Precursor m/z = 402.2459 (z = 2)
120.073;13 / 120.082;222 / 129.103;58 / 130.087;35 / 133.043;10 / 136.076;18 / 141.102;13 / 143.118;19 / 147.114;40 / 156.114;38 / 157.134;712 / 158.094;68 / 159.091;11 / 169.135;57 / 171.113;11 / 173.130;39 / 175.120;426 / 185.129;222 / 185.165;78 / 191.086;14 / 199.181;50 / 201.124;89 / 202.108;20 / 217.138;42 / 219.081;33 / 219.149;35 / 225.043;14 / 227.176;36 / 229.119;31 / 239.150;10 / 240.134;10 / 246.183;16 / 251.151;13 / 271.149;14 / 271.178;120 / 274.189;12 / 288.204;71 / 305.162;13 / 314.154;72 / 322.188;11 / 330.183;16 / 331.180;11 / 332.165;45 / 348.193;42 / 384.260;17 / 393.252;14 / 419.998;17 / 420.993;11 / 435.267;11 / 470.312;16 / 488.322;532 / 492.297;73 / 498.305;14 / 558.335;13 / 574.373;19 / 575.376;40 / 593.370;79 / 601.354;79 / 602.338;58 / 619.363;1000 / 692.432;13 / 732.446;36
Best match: ALMSLLR
Assignment confidence: 95%
PTMs: none
Calculated mass: 802.4735 Da
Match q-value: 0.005
Observed mass: 802.477 Da
Stretches of unproven order: S4-L5
Assignments: a(2) (157.134) | y(1)-17 (158.094) | int SL-28 (173.130) | y(1) (175.120) | b(2) (185.129) | int MS-28 (191.086) | int LL-28 (199.181) | int SL (201.124) | int MS (219.081) | int LL (227.176) | y(2)-17 (271.178) | y(2) (288.204) | int LMS-18 (314.154) | int LMS (332.165) | y(3)-17 (384.260) | y(4)-18 (470.312) | y(4) (488.322) | y(5)-18 (601.354) | y(5)-17 (602.338) | y(5) (619.363) | y(6) (732.446)

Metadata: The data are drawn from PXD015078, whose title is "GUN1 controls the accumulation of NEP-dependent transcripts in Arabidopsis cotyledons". Species: Arabidopsis thaliana. Sample details: strain: Col-0; genotype: wild type; material: seedlings (cotyledons); treatment: lincomycin; time: 6 days after sowing; extract: soluble protein fraction. Digested with trypsin. Instrument used: Q Exactive.